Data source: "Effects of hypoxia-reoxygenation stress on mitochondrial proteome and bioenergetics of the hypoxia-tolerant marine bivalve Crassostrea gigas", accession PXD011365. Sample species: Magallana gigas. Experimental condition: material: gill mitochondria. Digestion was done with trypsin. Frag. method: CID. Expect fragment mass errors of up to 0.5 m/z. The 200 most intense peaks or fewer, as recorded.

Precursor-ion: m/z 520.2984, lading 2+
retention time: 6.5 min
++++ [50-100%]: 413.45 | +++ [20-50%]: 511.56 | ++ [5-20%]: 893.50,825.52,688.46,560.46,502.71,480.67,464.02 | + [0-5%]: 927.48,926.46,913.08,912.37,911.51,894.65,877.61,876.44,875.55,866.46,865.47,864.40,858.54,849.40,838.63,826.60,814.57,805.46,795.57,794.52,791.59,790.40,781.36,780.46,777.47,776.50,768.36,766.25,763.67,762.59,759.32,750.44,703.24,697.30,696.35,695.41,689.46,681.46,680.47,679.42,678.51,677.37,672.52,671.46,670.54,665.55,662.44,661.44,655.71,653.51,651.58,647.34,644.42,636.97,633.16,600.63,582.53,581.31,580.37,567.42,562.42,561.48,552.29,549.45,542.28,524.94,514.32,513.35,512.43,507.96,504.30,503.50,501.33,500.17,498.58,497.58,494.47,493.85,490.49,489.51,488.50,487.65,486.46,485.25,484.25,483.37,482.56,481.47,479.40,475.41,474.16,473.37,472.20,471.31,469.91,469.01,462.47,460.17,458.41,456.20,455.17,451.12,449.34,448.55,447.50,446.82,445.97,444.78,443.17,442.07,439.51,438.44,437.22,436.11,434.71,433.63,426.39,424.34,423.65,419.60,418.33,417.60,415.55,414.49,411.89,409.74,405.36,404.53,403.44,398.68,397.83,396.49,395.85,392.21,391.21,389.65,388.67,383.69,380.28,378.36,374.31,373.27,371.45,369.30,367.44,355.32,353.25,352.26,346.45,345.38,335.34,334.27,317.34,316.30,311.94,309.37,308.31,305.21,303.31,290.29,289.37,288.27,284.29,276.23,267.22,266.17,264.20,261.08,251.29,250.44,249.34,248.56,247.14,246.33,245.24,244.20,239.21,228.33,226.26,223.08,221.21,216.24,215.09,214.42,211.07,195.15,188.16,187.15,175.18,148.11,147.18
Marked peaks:
560.46 → y5
688.46 → y6 +Q
825.52 → y7 +H
413.45 → y7^2
464.02 → y8^2 +T
352.26 → b3 +ITH
794.52 → b7
893.50 → b8 +V
671.46 → y6-17
404.53 → y7-18^2
334.27 → b3-18
511.56 → prec-18^2
353.25 → b3 isotope
561.48 → y5 isotope
672.52 → y6-17 isotope
689.46 → y6 isotope
795.57 → b7 isotope
826.60 → y7 isotope
894.65 → b8 isotope
Suggested sequence: ITHQSQVVK
Reliability: confident
Lower-ranked matches: none close
Calculated mass: 1038.5822 Da | Error: +0.1 ppm | Matched intensity: 70% | Residues the ladder does not order: S5-V7